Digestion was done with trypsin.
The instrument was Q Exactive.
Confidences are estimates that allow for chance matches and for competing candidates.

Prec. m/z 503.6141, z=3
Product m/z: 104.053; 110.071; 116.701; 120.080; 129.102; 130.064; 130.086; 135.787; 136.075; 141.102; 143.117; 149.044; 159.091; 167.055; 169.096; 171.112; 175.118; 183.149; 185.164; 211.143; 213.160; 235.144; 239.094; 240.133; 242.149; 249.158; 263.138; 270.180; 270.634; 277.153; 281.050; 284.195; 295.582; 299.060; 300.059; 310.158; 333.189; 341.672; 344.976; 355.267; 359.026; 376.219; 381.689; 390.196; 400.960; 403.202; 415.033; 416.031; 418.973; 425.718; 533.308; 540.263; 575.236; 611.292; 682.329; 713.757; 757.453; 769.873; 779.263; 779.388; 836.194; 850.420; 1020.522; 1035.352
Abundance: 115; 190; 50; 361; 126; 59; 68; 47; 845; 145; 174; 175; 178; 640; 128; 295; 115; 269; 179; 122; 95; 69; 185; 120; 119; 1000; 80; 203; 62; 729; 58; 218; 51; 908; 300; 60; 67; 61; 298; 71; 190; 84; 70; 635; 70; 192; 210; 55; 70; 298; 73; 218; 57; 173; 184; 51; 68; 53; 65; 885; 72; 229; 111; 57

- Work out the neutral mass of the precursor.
  Evaluating 3 × (m/z − 1.00728) gives 1507.820 Da.

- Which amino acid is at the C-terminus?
  Arginine (R)

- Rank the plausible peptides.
  1) LYVLGLAPAAHGGNR (99%)

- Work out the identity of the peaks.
  249.158 is a2, 779.388 is y8, 136.075 is immonium Y, 277.153 is b2, 390.196 is y8++, 425.718 is y9++, 171.112 is int(LG), 850.420 is y9, 540.263 is y5, 284.195 is int(LGL), 270.180 is int(VLG), 403.202 is y4, 110.071 is immonium H, 682.329 is y7, 185.164 is int(VL-CO), 143.117 is int(LG-CO), 611.292 is y6, 141.102 is int(AP-CO), 169.096 is int(AP), 240.133 is int(APA), 242.149 is int(GLA), 175.118 is y1, 1020.522 is y11, 213.160 is int(VL), 376.219 is b3, 263.138 is int(YV), 381.689 is y8-NH3++, 235.144 is int(YV-CO), 270.634 is y5++, 341.672 is y7++

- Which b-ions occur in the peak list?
  b2 and b3.

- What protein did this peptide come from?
  Type-5 uracil-DNA glycosylase (NITMOv2_0411, A0A0K2G8C0), residues 66 to 80.